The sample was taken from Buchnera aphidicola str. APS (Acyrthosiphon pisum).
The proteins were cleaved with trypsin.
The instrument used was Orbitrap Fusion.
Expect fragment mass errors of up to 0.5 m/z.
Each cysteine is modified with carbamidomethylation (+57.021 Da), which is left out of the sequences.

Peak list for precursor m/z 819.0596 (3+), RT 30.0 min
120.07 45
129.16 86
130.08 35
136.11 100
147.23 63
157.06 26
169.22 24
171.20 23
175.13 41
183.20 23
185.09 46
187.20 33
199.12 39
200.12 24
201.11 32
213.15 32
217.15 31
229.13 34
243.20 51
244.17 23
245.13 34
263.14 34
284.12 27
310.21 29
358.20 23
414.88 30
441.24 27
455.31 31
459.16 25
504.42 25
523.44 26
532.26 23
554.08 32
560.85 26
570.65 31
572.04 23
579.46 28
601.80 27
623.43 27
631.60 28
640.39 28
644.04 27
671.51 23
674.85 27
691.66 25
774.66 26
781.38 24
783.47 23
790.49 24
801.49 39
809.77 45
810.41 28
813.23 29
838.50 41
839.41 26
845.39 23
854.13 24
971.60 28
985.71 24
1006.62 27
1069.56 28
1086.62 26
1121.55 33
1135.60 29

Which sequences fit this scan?
KSPNSLYSEEYATFGEDKVYK [almost certain, 99%]

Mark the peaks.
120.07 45 immonium F
129.16 86 y(1)-H2O+
130.08 35 unassigned
136.11 100 immonium Y
147.23 63 y(1)+
157.06 26 b(3)++
169.22 24 unassigned
171.20 23 unassigned
175.13 41 unassigned
183.20 23 unassigned
185.09 46 unassigned
187.20 33 unassigned
199.12 39 unassigned
200.12 24 unassigned
201.11 32 unassigned
213.15 32 unassigned
217.15 31 unassigned
229.13 34 unassigned
243.20 51 unassigned
244.17 23 unassigned
245.13 34 unassigned
263.14 34 unassigned
284.12 27 unassigned
310.21 29 y(2)+
358.20 23 unassigned
414.88 30 unassigned
441.24 27 y(11)+++
455.31 31 unassigned
459.16 25 unassigned
504.42 25 unassigned
523.44 26 unassigned
532.26 23 unassigned
554.08 32 unassigned
560.85 26 unassigned
570.65 31 unassigned
572.04 23 unassigned
579.46 28 y(10)++
601.80 27 unassigned
623.43 27 unassigned
631.60 28 unassigned
640.39 28 unassigned
644.04 27 unassigned
671.51 23 unassigned
674.85 27 unassigned
691.66 25 unassigned
774.66 26 unassigned
781.38 24 y(6)+
783.47 23 unassigned
790.49 24 b(7)+
801.49 39 unassigned
809.77 45 b(14)++
810.41 28 unassigned
813.23 29 p-H2O+++
838.50 41 y(7)+
839.41 26 y(7)+ M+1
845.39 23 unassigned
854.13 24 unassigned
971.60 28 y(16)++
985.71 24 y(8)+
1006.62 27 b(9)+
1069.56 28 y(9)-NH3+
1086.62 26 y(9)+
1121.55 33 unassigned
1135.60 29 b(10)+

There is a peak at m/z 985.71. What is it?
The ion y(8)+ accounts for m/z 985.71: the last 8 residues (FGEDKVYK), charge 1+.

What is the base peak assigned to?
m/z 136.11, ion immonium Y, the immonium ion of tyrosine.

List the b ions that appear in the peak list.
b3, b7, b9, b10 and b14.

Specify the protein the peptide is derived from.
Argininosuccinate synthase (argG, P57158), residues 359 to 379.